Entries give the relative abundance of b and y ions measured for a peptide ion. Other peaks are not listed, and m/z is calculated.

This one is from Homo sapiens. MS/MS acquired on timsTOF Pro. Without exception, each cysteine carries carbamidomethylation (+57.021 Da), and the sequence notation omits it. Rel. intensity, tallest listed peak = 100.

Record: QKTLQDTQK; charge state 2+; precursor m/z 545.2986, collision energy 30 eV
[257.161, 100] <b2>,
[358.208, 95] <b3>,
[471.293, 87] <b4>,
[619.305, 58] <y5>,
[714.378, 58] <b6>,
[732.389, 99] <y6>,
[815.426, 96] <b7>,
[943.484, 67] <b8>,
[961.531, 33] <y8>

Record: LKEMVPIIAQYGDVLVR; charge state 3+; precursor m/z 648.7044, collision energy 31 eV
[371.229, 41] <b3>,
[486.340, 63] <y4>,
[498.302, 63] <b9++>,
[502.269, 31] <b4>,
[601.338, 64] <b5>,
[658.388, 28] <y6>,
[672.373, 60] <b12++>,
[672.388, 16] <y12++>,
[698.391, 11] <b6>,
[721.922, 50] <y13++>,
[811.475, 68] <b7>,
[821.452, 44] <y7>,
[924.559, 71] <b8>,
[949.510, 38] <y8>,
[995.596, 39] <b9>,
[1020.547, 100] <y9>,
[1133.631, 27] <y10>

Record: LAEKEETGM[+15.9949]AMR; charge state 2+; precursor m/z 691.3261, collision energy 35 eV
[314.171, 55] <b3>,
[442.266, 54] <b4>,
[571.309, 100] <b5>,
[581.253, 31] <y5>,
[682.301, 43] <y6>,
[700.351, 69] <b6>,
[811.344, 50] <y7>,
[940.386, 41] <y8>,
[1005.456, 9] <b9>,
[1068.481, 63] <y9>,
[1197.524, 34] <y10>

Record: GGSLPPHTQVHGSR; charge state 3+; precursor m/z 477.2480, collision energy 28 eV
[392.707, 73] <y7++>,
[456.231, 34] <y4>,
[461.236, 69] <y8++>,
[509.762, 35] <y9++>,
[555.300, 35] <y5>,
[558.289, 100] <y10++>,
[614.831, 60] <y11++>,
[683.358, 45] <y6>,
[784.406, 56] <y7>,
[921.465, 40] <y8>,
[1018.518, 35] <y9>,
[1115.570, 28] <y10>

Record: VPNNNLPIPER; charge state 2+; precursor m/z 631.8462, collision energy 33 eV
[401.214, 52] <y3>,
[514.298, 54] <y4>,
[611.351, 93] <y5>,
[652.341, 100] <b6>,
[724.435, 97] <y6>,
[838.478, 90] <y7>,
[952.521, 67] <y8>,
[1066.564, 47] <y9>,
[1163.617, 93] <y10>

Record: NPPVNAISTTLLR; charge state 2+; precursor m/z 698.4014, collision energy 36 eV
[593.304, 18] <b6>,
[690.414, 44] <y6>,
[793.420, 24] <b8>,
[803.499, 100] <y7>,
[874.536, 18] <y8>,
[988.579, 62] <y9>,
[1087.647, 24] <y10>,
[1184.700, 9] <y11>

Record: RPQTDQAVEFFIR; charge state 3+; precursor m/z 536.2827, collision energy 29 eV
[254.161, 9] <b2>,
[288.203, 13] <y2>,
[363.680, 20] <b6++>,
[382.220, 31] <b3>,
[399.199, 52] <b7++>,
[435.271, 42] <y3>,
[483.267, 18] <b4>,
[582.340, 25] <y4>,
[598.294, 61] <b5>,
[660.323, 13] <b11++>,
[711.382, 62] <y5>,
[726.353, 22] <b6>,
[797.390, 100] <b7>,
[810.451, 17] <y6>,
[881.488, 10] <y7>,
[896.458, 14] <b8>,
[1025.501, 15] <b9>

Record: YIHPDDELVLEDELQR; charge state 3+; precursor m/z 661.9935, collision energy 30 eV
[414.214, 46] <b3>,
[416.262, 90] <y3>,
[660.331, 34] <y5>,
[662.825, 100] <b11++>,
[720.338, 62] <b12++>,
[789.374, 79] <y6>,
[870.363, 56] <b7>,
[902.458, 44] <y7>,
[983.447, 64] <b8>,
[1001.526, 38] <y8>,
[1082.515, 38] <b9>,
[1195.599, 37] <b10>

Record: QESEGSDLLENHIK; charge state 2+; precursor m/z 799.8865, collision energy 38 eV
[397.256, 27] <y3>,
[474.183, 74] <b4>,
[511.299, 95] <y4>,
[640.341, 77] <y5>,
[753.425, 100] <y6>,
[866.509, 43] <y7>,
[959.432, 50] <b9>,
[981.536, 87] <y8>,
[1068.568, 45] <y9>,
[1088.474, 22] <b10>,
[1341.664, 51] <y12>,
[1452.660, 41] <b13>